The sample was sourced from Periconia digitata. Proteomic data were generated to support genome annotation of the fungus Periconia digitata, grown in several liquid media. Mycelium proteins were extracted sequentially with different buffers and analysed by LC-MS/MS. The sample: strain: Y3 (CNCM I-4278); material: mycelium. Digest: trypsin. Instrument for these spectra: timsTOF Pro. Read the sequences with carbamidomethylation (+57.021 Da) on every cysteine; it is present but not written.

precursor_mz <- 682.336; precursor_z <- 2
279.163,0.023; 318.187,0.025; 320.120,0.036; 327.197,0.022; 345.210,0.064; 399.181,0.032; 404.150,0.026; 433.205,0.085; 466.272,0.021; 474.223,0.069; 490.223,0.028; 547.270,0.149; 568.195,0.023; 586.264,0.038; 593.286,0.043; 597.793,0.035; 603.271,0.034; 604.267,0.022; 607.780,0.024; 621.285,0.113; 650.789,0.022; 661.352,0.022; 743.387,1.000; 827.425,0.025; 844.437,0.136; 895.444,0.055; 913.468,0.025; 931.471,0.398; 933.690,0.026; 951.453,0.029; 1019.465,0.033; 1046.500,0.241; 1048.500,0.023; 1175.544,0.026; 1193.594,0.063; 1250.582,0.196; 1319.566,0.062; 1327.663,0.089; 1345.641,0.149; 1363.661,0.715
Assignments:
345.21,y3+ +PTK
547.27,y5+ +SD
743.39,y7+ +PV
844.44,y8+ +T
931.47,y9+ +S
1046.50,y10+ +D
1250.58,y12+ +GF
433.21,b4+
621.29,b6+ +ST
1019.47,b10+
327.20,y3-H2O+
913.47,y9-H2O+
1175.54,y11-H2O+
603.27,b6-H2O+
593.29,a6+
1363.66,precursor+
320.12,GFD internal
Top hit: LGFDSTPVSDPTK
Est. probability: 99%
Modifications: none; Explained intensity: 78%; Cleavages seen: 7 of 12; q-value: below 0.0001; Protein match: Cwf18 pre-mRNA splicing factor (PDIGIT_LOCUS11691, A0A9W4UPE4)